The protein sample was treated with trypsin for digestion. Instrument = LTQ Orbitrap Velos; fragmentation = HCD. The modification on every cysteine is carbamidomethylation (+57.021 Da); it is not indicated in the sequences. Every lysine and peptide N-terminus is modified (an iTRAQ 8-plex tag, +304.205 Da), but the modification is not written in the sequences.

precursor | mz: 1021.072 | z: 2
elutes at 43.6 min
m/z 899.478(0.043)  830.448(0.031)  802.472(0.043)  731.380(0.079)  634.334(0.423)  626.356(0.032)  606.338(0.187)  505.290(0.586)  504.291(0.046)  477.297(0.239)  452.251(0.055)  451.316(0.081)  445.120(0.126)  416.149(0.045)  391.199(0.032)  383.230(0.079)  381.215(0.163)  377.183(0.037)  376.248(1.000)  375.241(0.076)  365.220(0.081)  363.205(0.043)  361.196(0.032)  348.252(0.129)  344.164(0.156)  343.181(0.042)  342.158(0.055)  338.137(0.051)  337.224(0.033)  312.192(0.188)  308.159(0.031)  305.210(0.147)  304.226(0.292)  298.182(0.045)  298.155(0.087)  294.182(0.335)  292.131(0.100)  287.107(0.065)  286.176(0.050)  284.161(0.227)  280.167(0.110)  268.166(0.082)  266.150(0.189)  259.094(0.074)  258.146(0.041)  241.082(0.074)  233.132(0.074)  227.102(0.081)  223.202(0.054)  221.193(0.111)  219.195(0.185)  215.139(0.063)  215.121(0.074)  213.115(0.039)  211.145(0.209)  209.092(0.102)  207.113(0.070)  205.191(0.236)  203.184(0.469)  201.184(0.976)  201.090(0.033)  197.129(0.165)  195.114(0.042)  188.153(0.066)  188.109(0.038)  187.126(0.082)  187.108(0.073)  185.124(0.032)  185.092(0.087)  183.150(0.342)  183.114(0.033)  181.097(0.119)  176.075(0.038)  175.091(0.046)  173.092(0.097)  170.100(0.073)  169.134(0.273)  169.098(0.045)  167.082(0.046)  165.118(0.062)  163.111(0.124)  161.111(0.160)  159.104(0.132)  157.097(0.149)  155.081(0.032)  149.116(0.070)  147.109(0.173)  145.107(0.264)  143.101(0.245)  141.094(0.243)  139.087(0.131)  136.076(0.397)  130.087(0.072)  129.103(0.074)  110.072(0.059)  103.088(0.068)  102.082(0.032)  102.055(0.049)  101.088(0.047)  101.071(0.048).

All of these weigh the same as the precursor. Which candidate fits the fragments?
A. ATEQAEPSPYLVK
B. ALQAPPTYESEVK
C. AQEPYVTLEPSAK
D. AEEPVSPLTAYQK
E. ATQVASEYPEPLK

Option D.

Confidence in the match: 0.98
Fragment ions: imm. Q 101.071, imm. E 102.055, imm. Y 136.076, int PVS-H2O 266.150, int LTA-H2O 268.166, int PVS 284.161, int LTA 286.176, int PLT-H2O 294.182, intact tag 305.210, int PLT 312.192, a1 348.252, b1 376.248, int PVSP 381.215, int PLTA 383.230, y1 451.316, a2 477.297, b2 505.290, y8 2+ 606.338, b3 634.334, b4 731.380, b5 830.448, b6-H2O 899.478